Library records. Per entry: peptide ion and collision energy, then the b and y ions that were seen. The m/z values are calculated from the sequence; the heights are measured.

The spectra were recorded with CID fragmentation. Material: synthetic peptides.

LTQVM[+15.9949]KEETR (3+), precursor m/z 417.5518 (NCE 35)
175.12 1 y1
203.11 1 y3++
215.14 21 b2
267.63 1 y4++
276.17 5 y2
331.68 5 y5++
343.20 2 b3
359.20 1 b6++
405.19 19 y6++
405.21 19 y3
423.72 1 b7++
442.27 2 b4
454.73 26 y7++
488.24 3 b8++
518.76 100 y8++
534.25 4 y4
538.77 1 b9++
569.28 61 y9++
589.30 1 b5
662.35 1 y5
717.40 1 b6
809.38 1 y6
846.44 1 b7
908.45 1 y7

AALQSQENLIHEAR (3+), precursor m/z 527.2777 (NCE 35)
175.12 1 y1
188.10 1 y3++
246.16 3 y2
256.17 14 b3
256.63 14 y4++
313.17 2 y5++
369.72 3 y6++
375.20 2 y3
384.22 9 b4
426.74 4 y7++
471.26 3 b5
491.26 8 y8++
512.26 7 y4
555.29 17 y9++
598.80 82 y10++
599.31 71 b6
603.32 1 b11++
625.34 2 y5
662.83 100 y11++
667.84 2 b12++
703.36 1 b13++
719.38 91 y12++
728.36 1 b7
738.43 1 y6
754.89 5 y13++
842.40 1 b8
852.47 1 y7
955.48 1 b9
981.51 1 y8
1068.57 1 b10
1109.57 1 y9
1196.60 1 y10

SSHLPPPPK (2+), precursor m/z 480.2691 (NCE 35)
147.11 1 y1
175.07 1 b2
213.11 1 b4++
244.17 6 y2
268.17 1 y5++
310.16 3 b6++
312.13 33 b3
341.22 14 y3
358.69 8 b7++
393.24 77 y7++
407.22 8 b8++
425.21 56 b4
436.75 4 y8++
438.27 10 y4
522.27 3 b5
535.32 100 y5
619.32 5 b6
648.41 23 y6
716.37 5 b7
785.47 2 y7
813.43 1 b8
872.50 1 y8

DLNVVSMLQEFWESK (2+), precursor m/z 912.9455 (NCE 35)
343.16 13 b3
363.19 15 y3
442.23 26 b4
477.22 1 y7++
533.76 2 y8++
541.30 26 b5
549.27 54 y4
599.28 3 y9++
628.33 12 b6
692.33 1 y11++
696.34 36 y5
759.37 12 b7
798.89 9 y13++
825.38 37 y6
855.43 19 y14++
872.45 46 b8
953.44 52 y7
1000.51 15 b9
1066.52 45 y8
1129.56 29 b10
1197.56 19 y9
1276.62 53 b11
1284.59 100 y10
1383.66 39 y11
1462.70 26 b12
1482.73 5 y12
1591.75 26 b13
1678.78 9 b14

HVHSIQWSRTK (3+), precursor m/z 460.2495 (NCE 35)
147.11 3 y1
187.60 2 b3++
202.63 1 y3++
231.12 6 b4++
237.13 30 b2
246.15 1 y4++
248.16 2 y2
287.66 18 b5++
339.19 16 y5++
351.69 80 b6++
374.19 7 b3
403.22 46 y6++
404.26 6 y3
444.73 21 b7++
461.23 1 b4
488.24 5 b8++
491.29 38 y4
503.28 19 y8++
566.29 8 b9++
571.81 100 y9++
574.31 27 b5
616.82 12 b10++
621.34 51 y10++
677.37 91 y5
702.37 15 b6
805.43 39 y6
888.45 1 b7
918.52 2 y7
975.48 1 b8
1005.55 2 y8

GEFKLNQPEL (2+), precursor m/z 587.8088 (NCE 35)
187.07 1 b2
261.14 2 y2
288.16 1 b5++
334.14 2 b3
345.18 1 b6++
358.20 79 y3
409.21 1 b7++
457.74 3 b8++
462.23 4 b4
486.26 10 y4
494.78 10 y8++
522.26 37 b9++
559.30 2 y9++
575.32 5 b5
600.30 3 y5
689.36 12 b6
713.38 4 y6
817.42 100 b7
841.48 6 y7
914.47 1 b8
988.55 5 y8
1043.52 2 b9
1117.59 1 y9

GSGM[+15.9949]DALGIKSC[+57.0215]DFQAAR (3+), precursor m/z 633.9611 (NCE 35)
202.08 2 b3
223.13 2 y4++
246.16 2 y2
317.19 5 y3
349.12 4 b4
354.18 1 y6++
434.19 1 y7++
445.25 9 y4
464.14 5 b5
477.71 11 y8++
517.25 12 b11++
535.18 9 b6
541.76 100 y9++
592.32 12 y5
597.27 7 b12++
598.30 19 y10++
626.81 100 y11++
648.27 7 b7
654.78 7 b13++
683.35 65 y12++
705.29 4 b8
707.35 8 y6
718.87 34 y13++
776.38 46 y14++
792.35 5 b15++
818.37 18 b9
849.90 70 y15++
863.38 7 b17++
867.38 5 y7
878.41 37 y16++
946.47 2 b10
954.41 13 y8
1033.50 1 b11
1082.50 4 y9
1455.62 1 b14

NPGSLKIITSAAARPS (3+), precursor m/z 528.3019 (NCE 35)
180.11 1 y3++
203.10 18 y2
212.10 5 b2
251.14 7 y5++
269.12 4 b3
286.66 5 y6++
299.17 3 b6++
330.18 9 y7++
356.16 10 b4
359.20 8 y3
380.70 10 y8++
412.26 16 b8++
430.24 52 y4
437.24 6 y9++
462.78 28 b9++
469.24 15 b5
493.79 38 y10++
501.28 100 y5
506.30 46 b10++
541.81 19 b11++
572.32 26 y6
577.33 46 b12++
597.34 6 b6
612.85 19 b13++
614.37 9 y12++
657.89 14 y13++
659.35 24 y7
686.40 32 y14++
690.90 79 b14++
710.42 11 b7
734.93 9 y15++
739.43 30 b15++
760.39 17 y8
823.50 15 b8
873.48 2 y9
924.55 9 b9
986.56 1 y10
1011.58 2 b10
1082.62 1 b11
1114.66 1 y11

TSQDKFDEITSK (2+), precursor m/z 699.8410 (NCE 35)
234.14 32 y2
317.15 7 b3
335.19 42 y3
354.17 6 b6++
420.21 1 y7++
432.17 24 b4
448.28 34 y4
476.21 3 b8++
484.26 9 y8++
532.75 4 b9++
541.77 10 y9++
560.27 17 b5
577.32 59 y5
583.27 7 b10++
605.80 30 y10++
626.79 7 b11++
649.32 59 y11++
692.35 44 y6
707.34 9 b6
822.36 58 b7
839.41 100 y7
951.41 51 b8
967.51 59 y8
1064.49 57 b9
1082.54 49 y9
1165.54 54 b10
1210.59 8 y10
1252.57 23 b11
1297.63 1 y11

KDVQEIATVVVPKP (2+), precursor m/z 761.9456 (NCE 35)
244.13 3 b2
244.17 3 y2
341.22 20 y3
343.20 3 b3
370.24 1 y7++
440.29 13 y4
443.24 1 b8++
462.30 1 y9++
471.26 3 b4
539.36 5 y5
542.31 3 b10++
600.30 6 b5
638.42 7 y6
640.37 4 b12++
640.38 4 y12++
697.90 10 y13++
704.41 23 b13++
713.38 22 b6
739.47 20 y7
784.42 5 b7
810.51 11 y8
885.47 6 b8
923.59 11 y9
984.54 14 b9
1052.64 7 y10
1083.60 28 b10
1180.69 3 y11
1182.67 100 b11
1279.73 5 b12
1279.76 5 y12
1394.79 6 y13
1407.82 1 b13

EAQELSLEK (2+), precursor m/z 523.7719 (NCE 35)
147.11 1 y1
201.09 1 b2
276.16 7 y2
295.18 1 y5++
329.15 1 b3
389.24 12 y3
423.73 16 y7++
458.19 6 b4
459.25 2 y8++
476.27 100 y4
571.27 5 b5
589.36 36 y5
658.30 1 b6
718.40 32 y6
771.39 1 b7
846.46 7 y7
900.43 3 b8
917.49 1 y8